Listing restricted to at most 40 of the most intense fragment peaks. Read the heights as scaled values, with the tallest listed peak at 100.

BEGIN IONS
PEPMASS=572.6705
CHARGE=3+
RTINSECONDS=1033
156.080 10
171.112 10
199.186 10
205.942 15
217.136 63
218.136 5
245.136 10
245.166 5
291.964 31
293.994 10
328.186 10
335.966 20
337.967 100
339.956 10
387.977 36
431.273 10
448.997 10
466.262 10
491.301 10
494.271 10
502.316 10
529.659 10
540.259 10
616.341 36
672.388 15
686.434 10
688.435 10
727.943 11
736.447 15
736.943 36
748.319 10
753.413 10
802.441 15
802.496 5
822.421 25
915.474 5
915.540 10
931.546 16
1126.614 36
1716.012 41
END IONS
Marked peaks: 431.273 is y3 +QRK, 502.316 is y4 +A, 686.434 is y6 +AL, 736.447 is y13^2, 491.301 is y13^3, 245.136 is b2 +MI, 328.186 is b6^2, 466.262 is b8^2 +LY, 931.546 is y8-NH3, 727.943 is y13-NH3^2, 217.136 is a2, 1716.012 is precursor
Proposed peptides:
1. MIQGKPLYVALAQRK | 90%
Calculated mass: 1714.9916 Da | Mass error: -1.1 ppm | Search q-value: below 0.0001 | Precursor neutral mass: 1714.990 Da | Order not fixed by the main ion series: M1-I2, Q3-P6, L7-Y8, A10-L11, Q13-K15

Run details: Recorded for this sample: organism: Schwanniomyces etchellsii; strain: CECT 11406; material: yeast cells. The protease used was trypsin. Mass spectrometer used: TripleTOF 6600+.